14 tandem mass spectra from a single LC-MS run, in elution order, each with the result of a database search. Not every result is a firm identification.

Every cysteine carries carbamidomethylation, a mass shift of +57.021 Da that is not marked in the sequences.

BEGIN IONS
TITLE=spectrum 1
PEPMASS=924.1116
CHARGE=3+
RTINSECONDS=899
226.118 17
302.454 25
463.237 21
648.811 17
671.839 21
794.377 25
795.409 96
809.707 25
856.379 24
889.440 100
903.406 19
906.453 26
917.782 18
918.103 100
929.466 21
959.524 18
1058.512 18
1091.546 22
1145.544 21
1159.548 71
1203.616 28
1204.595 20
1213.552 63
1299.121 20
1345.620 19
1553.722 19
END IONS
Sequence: TNKHQEEHIVEQHTESSSTYTKR at M+1
Posterior probability: 85%
Also possible: another sequence or form (confidence 15%)
Theoretical neutral mass: 2768.3114 Da | Intensity explained: 40%
Marked peaks: 463.237 is b4-H2O, 648.811 is y11++, 917.782 is prec-H2O+++, 918.103 is prec-NH3+++, 929.466 is y8, 1058.512 is y9, 1159.548 is y10, 1213.552 is y20++, 1553.722 is y13

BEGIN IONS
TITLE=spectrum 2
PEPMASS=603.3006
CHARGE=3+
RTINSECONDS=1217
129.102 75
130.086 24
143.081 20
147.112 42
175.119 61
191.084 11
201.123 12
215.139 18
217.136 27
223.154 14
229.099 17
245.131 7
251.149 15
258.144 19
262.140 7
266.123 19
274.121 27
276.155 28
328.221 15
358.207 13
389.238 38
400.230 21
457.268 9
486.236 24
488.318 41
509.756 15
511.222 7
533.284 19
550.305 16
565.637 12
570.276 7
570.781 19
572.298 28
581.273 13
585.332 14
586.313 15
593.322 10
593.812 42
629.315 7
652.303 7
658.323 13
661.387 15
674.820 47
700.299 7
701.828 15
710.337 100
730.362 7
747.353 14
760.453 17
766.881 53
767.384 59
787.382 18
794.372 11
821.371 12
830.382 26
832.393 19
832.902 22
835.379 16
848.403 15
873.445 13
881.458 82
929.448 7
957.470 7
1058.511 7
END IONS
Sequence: AAMLASQDHPQQQPQR at M+2
Posterior probability: 99%
Theoretical neutral mass: 1804.8639 Da | Intensity explained: 37%
Marked peaks: 143.081 is b2, 175.119 is y1, 274.121 is b3, 400.230 is y3, 674.820 is y11++, 701.828 is y12-NH3++, 710.337 is y12++, 766.881 is y13++, 767.384 is y6-NH3, 832.393 is y14++, 832.902 is y14++ isotope, 881.458 is y7

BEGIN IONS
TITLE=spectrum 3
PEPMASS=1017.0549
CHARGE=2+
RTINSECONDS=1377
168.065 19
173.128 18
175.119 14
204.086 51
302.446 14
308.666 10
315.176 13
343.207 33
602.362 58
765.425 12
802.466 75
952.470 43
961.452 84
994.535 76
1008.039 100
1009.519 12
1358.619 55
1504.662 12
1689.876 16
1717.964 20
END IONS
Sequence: TGRPVTPNSQTKPPVEAPR at M+1
Posterior probability: 60%
Also possible: another sequence or form (confidence 40%)
Marked peaks: 175.119 is y1, 315.176 is b3, 343.207 is y3, 765.425 is y7, 1008.039 is prec-NH3++, 1689.876 is b16

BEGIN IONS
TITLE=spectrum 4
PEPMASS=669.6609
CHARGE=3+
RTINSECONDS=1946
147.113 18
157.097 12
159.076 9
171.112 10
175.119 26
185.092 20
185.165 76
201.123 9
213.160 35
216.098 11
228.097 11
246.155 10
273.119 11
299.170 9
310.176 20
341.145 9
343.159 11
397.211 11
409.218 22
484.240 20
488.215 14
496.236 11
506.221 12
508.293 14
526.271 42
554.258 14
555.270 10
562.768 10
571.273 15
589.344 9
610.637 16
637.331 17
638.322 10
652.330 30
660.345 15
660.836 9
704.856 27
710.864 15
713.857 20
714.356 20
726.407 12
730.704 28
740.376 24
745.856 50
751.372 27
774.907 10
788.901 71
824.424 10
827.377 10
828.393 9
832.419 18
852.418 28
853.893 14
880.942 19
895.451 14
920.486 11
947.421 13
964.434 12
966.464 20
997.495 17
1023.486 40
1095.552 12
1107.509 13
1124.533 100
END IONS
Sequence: ASSPSPAGASSSVGHHFLGPR at M+1
Posterior probability: 90%
Theoretical neutral mass: 2004.9766 Da | Intensity explained: 19%
Marked peaks: 159.076 is b2, 175.119 is y1, 228.097 is b3-H2O, 343.159 is b4, 589.344 is y5, 704.856 is y14++, 726.407 is y6, 740.376 is y15++, 788.901 is y16++, 832.419 is y17++, 880.942 is y18++, 920.486 is y8

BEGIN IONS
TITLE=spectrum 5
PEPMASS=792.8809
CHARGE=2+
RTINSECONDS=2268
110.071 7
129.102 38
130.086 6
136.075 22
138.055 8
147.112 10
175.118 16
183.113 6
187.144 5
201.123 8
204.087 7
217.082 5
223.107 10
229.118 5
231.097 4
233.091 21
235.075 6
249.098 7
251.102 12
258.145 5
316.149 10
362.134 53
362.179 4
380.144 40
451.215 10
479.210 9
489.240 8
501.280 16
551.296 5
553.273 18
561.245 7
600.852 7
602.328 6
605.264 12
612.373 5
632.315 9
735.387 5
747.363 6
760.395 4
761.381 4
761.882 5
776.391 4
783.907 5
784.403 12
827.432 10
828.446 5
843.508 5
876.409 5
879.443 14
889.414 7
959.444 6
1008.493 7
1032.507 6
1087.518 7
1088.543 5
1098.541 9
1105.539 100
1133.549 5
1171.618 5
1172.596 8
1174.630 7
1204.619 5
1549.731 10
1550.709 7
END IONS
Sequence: YSEVPESGPHPWAK at M+1
Posterior probability: 99%
Theoretical neutral mass: 1582.7416 Da | Intensity explained: 63%
Marked peaks: 110.071 is H immonium, 129.102 is y1-H2O, 130.086 is y1-NH3, 136.075 is Y immonium, 147.112 is y1, 201.123 is y2-NH3, 217.082 is int. SE, 223.107 is a2, 229.118 is int. EV, 233.091 is b2-H2O, 251.102 is b2, 316.149 is int. SEV, 362.134 is b3-H2O, 380.144 is b3, 451.215 is a4, 479.210 is b4, 501.280 is y4, 553.273 is y10++, 605.264 is int. PESGPH, 735.387 is y6, 879.443 is y8, 1008.493 is y9, 1087.518 is y10-H2O, 1105.539 is y10

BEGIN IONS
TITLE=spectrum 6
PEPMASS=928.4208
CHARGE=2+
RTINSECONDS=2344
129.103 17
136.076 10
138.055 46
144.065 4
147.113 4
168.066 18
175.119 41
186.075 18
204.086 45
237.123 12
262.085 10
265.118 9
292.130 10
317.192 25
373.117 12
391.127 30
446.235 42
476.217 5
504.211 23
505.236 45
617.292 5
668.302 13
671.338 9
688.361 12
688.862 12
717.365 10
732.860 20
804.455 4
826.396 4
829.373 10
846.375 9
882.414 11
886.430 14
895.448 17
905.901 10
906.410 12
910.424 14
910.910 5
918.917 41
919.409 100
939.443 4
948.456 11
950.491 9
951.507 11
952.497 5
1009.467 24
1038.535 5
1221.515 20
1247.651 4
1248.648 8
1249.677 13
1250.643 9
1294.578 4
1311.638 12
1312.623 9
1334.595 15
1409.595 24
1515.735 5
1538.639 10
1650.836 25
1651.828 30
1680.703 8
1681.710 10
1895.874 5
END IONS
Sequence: CTEIINDYERDEAAR at M+1
Posterior probability: 99%
Theoretical neutral mass: 1853.8214 Da | Intensity explained: 52%
Marked peaks: 136.076 is Y immonium, 175.119 is y1, 262.085 is b2, 317.192 is y3, 373.117 is b3-H2O, 391.127 is b3, 446.235 is y4, 476.217 is a4, 504.211 is b4, 505.236 is y8++, 617.292 is b5, 717.365 is y6, 732.860 is y12++, 829.373 is y7-NH3, 918.917 is prec-H2O++, 919.409 is prec-NH3++, 1009.467 is y8, 1221.515 is y10-NH3, 1294.578 is b10, 1334.595 is y11-NH3, 1409.595 is b11, 1538.639 is b12, 1680.703 is b14, 1681.710 is b14 isotope

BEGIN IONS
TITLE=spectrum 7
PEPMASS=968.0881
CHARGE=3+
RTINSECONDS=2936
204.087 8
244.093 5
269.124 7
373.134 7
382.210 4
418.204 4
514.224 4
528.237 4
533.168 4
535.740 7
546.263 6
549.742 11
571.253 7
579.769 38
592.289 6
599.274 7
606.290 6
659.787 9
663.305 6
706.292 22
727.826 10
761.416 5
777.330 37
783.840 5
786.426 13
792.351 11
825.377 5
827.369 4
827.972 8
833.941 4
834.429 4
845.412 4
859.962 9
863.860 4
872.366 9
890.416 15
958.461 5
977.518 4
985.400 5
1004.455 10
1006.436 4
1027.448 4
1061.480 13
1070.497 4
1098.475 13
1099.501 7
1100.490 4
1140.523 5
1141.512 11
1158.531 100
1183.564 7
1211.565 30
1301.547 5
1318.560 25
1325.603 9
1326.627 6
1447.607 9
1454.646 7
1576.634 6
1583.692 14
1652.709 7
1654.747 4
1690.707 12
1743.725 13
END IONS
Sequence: APNCRPECLINEECPGNLACQNER at M+1
Posterior probability: 99%
Theoretical neutral mass: 2900.2422 Da | Intensity explained: 82%
Marked peaks: 244.093 is int. NE, 269.124 is int. PGN, 373.134 is int. NEE, 382.210 is int. PGNL, 418.204 is y3, 528.237 is int. PNCR, 533.168 is int. NEEC, 546.263 is y4, 549.742 is b9++, 571.253 is y10-NH3++, 579.769 is y10++, 599.274 is b5, 606.290 is b10++, 659.787 is y11++, 663.305 is b11++, 706.292 is y5, 727.826 is b12++, 777.330 is y6, 783.840 is b13-NH3++, 792.351 is b13++, 825.377 is b7, 863.860 is b14-NH3++, 872.366 is b14++, 890.416 is y7, 985.400 is b8, 1004.455 is y8, 1006.436 is b17++, 1061.480 is y9, 1098.475 is b9, 1140.523 is y10-H2O, 1141.512 is y10-NH3, 1158.531 is y10, 1183.564 is a10, 1211.565 is b10, 1301.547 is y11-NH3, 1318.560 is y11, 1325.603 is b11, 1447.607 is y12, 1454.646 is b12, 1576.634 is y13, 1583.692 is b13, 1690.707 is y14, 1743.725 is b14

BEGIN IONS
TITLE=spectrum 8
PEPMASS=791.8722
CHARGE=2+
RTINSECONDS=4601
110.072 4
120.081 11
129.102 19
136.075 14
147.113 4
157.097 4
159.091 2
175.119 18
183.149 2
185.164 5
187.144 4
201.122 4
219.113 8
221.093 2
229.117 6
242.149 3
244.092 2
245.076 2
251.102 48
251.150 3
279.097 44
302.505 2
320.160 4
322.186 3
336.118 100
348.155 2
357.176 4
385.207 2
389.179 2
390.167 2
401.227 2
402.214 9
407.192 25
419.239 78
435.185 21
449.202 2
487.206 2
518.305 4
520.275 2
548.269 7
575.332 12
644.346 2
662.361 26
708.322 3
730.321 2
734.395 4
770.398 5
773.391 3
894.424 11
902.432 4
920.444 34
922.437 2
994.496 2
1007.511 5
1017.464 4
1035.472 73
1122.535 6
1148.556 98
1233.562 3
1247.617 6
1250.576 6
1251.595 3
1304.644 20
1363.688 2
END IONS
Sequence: DYGVLDED(+14.02)SGVPFR
Posterior probability: 80%
Also possible: DYGVLDE(+14.02)DSGVPFR (confidence 10%)
Marked peaks under the best match: 120.081 is F immonium, 129.102 is int. GV-CO, 136.075 is Y immonium, 157.097 is int. GV, 175.119 is y1, 201.122 is int. LD-CO, 221.093 is int. YG, 229.117 is int. LD, 245.076 is int. DE, 251.102 is a2, 279.097 is b2, 320.160 is int. YGV, 322.186 is y2, 336.118 is b3, 385.207 is int. GVLD, 401.227 is y3-H2O, 402.214 is y3-NH3, 407.192 is a4, 419.239 is y3, 435.185 is b4, 518.305 is y4, 520.275 is a5, 548.269 is b5, 575.332 is y5, 644.346 is y6-H2O, 662.361 is y6, 773.391 is y7-H2O, 902.432 is y8-H2O, 920.444 is y8, 1017.464 is y9-H2O, 1035.472 is y9, 1148.556 is y10, 1247.617 is y11, 1304.644 is y12

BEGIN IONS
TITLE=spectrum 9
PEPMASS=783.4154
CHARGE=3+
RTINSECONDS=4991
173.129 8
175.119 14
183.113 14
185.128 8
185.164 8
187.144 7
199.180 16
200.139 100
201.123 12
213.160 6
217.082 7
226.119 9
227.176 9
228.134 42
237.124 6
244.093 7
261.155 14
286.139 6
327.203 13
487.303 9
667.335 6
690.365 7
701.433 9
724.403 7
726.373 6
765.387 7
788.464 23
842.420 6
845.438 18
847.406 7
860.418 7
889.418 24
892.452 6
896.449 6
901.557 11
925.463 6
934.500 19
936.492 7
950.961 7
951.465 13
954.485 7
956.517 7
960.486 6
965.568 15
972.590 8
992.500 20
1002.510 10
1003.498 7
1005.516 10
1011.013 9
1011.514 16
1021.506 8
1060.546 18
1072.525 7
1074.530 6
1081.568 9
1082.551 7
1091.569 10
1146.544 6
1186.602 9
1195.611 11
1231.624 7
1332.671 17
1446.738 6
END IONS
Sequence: NIVTMETLIHNFPSLNYVNK at M+1
Posterior probability: 90%
Theoretical neutral mass: 2346.2042 Da | Intensity explained: 36%
Marked peaks: 200.139 is a2, 228.134 is b2, 261.155 is y2, 327.203 is b3, 934.500 is y8, 960.486 is y16++, 1011.013 is y17++, 1011.514 is y17++ isotope, 1060.546 is y18++, 1081.568 is y9, 1195.611 is y10, 1332.671 is y11

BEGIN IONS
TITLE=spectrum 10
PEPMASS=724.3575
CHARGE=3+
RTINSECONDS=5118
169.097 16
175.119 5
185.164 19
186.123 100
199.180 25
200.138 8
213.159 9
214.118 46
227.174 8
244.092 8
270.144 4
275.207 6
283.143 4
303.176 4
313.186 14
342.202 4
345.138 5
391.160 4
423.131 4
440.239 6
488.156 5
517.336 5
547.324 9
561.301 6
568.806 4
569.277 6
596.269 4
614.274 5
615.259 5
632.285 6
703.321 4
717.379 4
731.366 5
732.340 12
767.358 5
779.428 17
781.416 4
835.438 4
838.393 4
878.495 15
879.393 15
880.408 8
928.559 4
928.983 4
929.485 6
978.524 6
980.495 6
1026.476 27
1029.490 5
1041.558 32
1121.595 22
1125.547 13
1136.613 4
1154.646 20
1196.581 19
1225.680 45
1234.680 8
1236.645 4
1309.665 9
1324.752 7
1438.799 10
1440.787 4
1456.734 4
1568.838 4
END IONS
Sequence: LLDENEFLAVFFYEHGAR at M+1
Posterior probability: 70%
Also possible: LLDEN(+0.98)EFLAVFFYEHGAR (confidence 30%)
Marked peaks under the best match: 175.119 is y1, 199.180 is a2, 227.174 is b2, 303.176 is y3, 342.202 is b3, 440.239 is y4, 569.277 is y5, 732.340 is y6, 1026.476 is y8, 1125.547 is y9, 1196.581 is y10, 1309.665 is y11, 1456.734 is y12

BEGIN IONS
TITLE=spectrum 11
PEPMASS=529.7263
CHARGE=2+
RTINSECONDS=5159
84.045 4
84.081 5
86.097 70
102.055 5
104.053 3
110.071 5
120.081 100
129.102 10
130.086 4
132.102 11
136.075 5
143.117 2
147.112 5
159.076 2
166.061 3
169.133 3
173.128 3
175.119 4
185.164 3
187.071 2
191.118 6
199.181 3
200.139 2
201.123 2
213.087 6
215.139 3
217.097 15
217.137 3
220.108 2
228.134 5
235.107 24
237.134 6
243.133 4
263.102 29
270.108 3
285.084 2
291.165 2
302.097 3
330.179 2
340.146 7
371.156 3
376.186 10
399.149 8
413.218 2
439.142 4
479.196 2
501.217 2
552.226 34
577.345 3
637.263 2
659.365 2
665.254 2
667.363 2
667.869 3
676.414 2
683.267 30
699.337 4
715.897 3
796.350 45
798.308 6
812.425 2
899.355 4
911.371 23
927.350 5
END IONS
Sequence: FDLMPDGEL plus a sodium ion in place of a proton (+21.982 Da), site not determined
Posterior probability: 90%
Marked peaks: 86.097 is L/I immonium, 104.053 is M immonium, 120.081 is F immonium, 132.102 is y1, 213.087 is int. PD, 235.107 is a2, 263.102 is b2, 270.108 is int. PDG, 340.146 is y3, 376.186 is b3, 552.226 is y5, 665.254 is y6-H2O, 683.267 is y6, 796.350 is y7, 899.355 is a8, 911.371 is y8, 927.350 is b8

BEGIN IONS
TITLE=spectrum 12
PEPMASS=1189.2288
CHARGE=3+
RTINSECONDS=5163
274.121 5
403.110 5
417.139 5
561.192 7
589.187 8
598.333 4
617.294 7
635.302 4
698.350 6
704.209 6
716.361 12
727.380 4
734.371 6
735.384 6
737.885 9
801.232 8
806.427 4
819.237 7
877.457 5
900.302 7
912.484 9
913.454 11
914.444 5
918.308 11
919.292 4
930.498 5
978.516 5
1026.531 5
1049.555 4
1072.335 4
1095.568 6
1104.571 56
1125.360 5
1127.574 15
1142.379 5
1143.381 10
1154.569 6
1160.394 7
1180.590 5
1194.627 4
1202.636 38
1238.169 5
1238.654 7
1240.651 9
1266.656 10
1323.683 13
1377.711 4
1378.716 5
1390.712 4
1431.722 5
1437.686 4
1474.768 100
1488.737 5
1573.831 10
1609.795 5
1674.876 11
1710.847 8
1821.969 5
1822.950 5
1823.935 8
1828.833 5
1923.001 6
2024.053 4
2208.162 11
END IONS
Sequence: GDDDWDDVNGAPVPSTTFTVPHLTLGEEYLFR at M+2
Posterior probability: 98%
Theoretical neutral mass: 3562.6529 Da | Intensity explained: 72%
Marked peaks: 403.110 is b4, 417.139 is int. DDW, 561.192 is a5, 589.187 is b5, 598.333 is y4, 635.302 is int. PSTTFT, 704.209 is b6, 727.380 is y5, 737.885 is y12++, 801.232 is b7-H2O, 819.237 is b7, 900.302 is b8-H2O, 913.454 is y7, 918.308 is b8, 1026.531 is y8, 1072.335 is b10-NH3, 1095.568 is y19-H2O++, 1104.571 is y19++, 1127.574 is y9, 1143.381 is b11-NH3, 1160.394 is b11, 1202.636 is y21++, 1238.169 is y22++, 1240.651 is y10, 1266.656 is y23++, 1323.683 is y24++, 1377.711 is y11, 1378.716 is y11 isotope, 1474.768 is y12, 1573.831 is y13, 1674.876 is y14, 1821.969 is y15, 1923.001 is y16, 2024.053 is y17, 2208.162 is y19

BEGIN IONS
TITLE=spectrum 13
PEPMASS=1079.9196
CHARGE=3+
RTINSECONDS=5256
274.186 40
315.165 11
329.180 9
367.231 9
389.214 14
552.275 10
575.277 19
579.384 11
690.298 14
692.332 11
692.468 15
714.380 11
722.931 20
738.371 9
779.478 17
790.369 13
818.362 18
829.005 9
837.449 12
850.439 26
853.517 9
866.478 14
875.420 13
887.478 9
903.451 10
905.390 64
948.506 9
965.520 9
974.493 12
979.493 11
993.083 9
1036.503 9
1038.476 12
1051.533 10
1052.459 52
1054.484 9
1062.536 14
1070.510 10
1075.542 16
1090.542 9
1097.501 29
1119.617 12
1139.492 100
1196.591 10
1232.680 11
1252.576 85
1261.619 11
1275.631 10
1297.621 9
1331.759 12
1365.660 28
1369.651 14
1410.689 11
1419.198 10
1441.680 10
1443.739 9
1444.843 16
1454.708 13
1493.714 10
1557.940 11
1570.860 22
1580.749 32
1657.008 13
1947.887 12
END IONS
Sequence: VLLGPVIKPGNNIELVSQILSFSQDADDVR at M+1
Posterior probability: 98%
Theoretical neutral mass: 3235.7452 Da | Intensity explained: 57%
Marked peaks: 274.186 is y2, 315.165 is int. VSQ, 329.180 is int. SQI, 367.231 is int. LGPV, 389.214 is y3, 575.277 is y5, 579.384 is b6, 690.298 is y6, 692.468 is b7, 722.931 is b14++, 779.478 is b15++, 818.362 is y7, 829.005 is b16++, 905.390 is y8, 993.083 is b19++, 1052.459 is y9, 1139.492 is y10, 1252.576 is y11, 1365.660 is y12, 1444.843 is b14, 1493.714 is y13, 1557.940 is b15, 1580.749 is y14, 1657.008 is b16

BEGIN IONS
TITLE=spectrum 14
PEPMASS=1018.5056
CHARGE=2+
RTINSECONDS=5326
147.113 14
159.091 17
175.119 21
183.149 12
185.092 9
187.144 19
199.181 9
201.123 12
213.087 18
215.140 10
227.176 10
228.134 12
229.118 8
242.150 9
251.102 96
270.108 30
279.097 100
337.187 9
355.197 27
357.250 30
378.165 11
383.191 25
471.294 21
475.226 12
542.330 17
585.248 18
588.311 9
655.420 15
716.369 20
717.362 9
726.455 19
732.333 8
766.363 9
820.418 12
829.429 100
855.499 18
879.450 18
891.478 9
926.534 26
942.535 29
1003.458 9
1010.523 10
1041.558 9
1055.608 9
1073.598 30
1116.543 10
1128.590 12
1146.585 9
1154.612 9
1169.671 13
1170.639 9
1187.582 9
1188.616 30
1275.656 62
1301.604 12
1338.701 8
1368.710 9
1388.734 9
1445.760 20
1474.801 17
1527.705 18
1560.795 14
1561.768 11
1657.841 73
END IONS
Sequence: DYVPDGLSDFAEALANPIK at M+1
Posterior probability: 99%
Theoretical neutral mass: 2033.9946 Da | Intensity explained: 65%
Marked peaks: 147.113 is y1, 185.092 is int. PD-CO, 201.123 is int. LS, 213.087 is int. PD, 251.102 is a2, 270.108 is int. PDG, 279.097 is b2, 357.250 is y3, 378.165 is b3, 383.191 is int. PDGL, 471.294 is y4, 475.226 is b4, 542.330 is y5, 585.248 is int. PDGLSD, 655.420 is y6, 726.455 is y7, 820.418 is y16-H2O++, 829.429 is y16++, 855.499 is y8, 926.534 is y9, 1055.608 is y10-H2O, 1073.598 is y10, 1188.616 is y11, 1275.656 is y12, 1388.734 is y13, 1445.760 is y14, 1560.795 is y15, 1657.841 is y16

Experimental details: The origin of the sample is Nasonia vitripennis. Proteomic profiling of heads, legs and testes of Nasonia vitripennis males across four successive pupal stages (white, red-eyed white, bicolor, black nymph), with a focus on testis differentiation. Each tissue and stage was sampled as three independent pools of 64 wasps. Protease for the digest: trypsin. Instrument for these spectra: Q Exactive HF.